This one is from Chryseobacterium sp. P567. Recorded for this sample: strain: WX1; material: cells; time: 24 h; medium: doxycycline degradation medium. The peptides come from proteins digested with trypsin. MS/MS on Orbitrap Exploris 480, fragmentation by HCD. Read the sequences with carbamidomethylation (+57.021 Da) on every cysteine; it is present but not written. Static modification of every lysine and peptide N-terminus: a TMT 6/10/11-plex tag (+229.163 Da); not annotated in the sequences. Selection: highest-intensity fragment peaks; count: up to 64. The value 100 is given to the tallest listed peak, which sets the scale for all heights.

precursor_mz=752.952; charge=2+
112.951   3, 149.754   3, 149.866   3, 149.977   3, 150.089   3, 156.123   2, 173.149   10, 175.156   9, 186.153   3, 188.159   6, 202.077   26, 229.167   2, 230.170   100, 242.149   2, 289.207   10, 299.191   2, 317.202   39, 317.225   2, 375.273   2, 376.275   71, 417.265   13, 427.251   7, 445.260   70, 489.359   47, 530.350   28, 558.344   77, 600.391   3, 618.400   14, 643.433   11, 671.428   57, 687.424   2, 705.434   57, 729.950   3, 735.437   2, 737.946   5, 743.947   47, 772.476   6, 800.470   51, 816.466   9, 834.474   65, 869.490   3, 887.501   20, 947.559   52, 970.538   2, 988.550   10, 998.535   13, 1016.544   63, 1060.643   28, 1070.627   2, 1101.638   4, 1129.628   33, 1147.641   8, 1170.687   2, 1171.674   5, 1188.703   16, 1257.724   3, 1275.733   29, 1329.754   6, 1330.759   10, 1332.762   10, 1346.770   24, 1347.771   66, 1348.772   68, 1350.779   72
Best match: SQLIESEIK 0.99
Formula: C61[13C]8H119N13[15N]2O21
Intensity explained: 73%
Observed mass: 1503.889 Da
Order not shown by the fragments: none
Interpreted peaks:
112.951   3 "none", 149.754   3 "none", 149.866   3 "none", 149.977   3 "none", 150.089   3 "none", 156.123   2 "none", 173.149   10 "none", 175.156   9 "none", 186.153   3 "none", 188.159   6 "none", 202.077   26 "none", 229.167   2 "none", 230.170   100 "cleaved tag", 242.149   2 "internal QL", 289.207   10 "a1", 299.191   2 "none", 317.202   39 "b1", 317.225   2 "none", 375.273   2 "none", 376.275   71 "y1", 417.265   13 "a2", 427.251   7 "b2-H2O", 445.260   70 "b2", 489.359   47 "y2", 530.350   28 "a3", 558.344   77 "b3", 600.391   3 "y3-H2O", 618.400   14 "y3", 643.433   11 "a4", 671.428   57 "b4", 687.424   2 "y4-H2O", 705.434   57 "y4", 729.950   3 "none", 735.437   2 "none", 737.946   5 "none", 743.947   47 "prec-H2O 2+", 772.476   6 "a5", 800.470   51 "b5", 816.466   9 "y5-H2O", 834.474   65 "y5", 869.490   3 "b6-H2O", 887.501   20 "b6", 947.559   52 "y6", 970.538   2 "none", 988.550   10 "a7", 998.535   13 "b7-H2O", 1016.544   63 "b7", 1060.643   28 "y7", 1070.627   2 "none", 1101.638   4 "a8", 1129.628   33 "b8", 1147.641   8 "none", 1170.687   2 "y8-H2O", 1171.674   5 "y8-NH3", 1188.703   16 "y8", 1257.724   3 "none", 1275.733   29 "none", 1329.754   6 "none", 1330.759   10 "none", 1332.762   10 "none", 1346.770   24 "none", 1347.771   66 "none", 1348.772   68 "none", 1350.779   72 "none"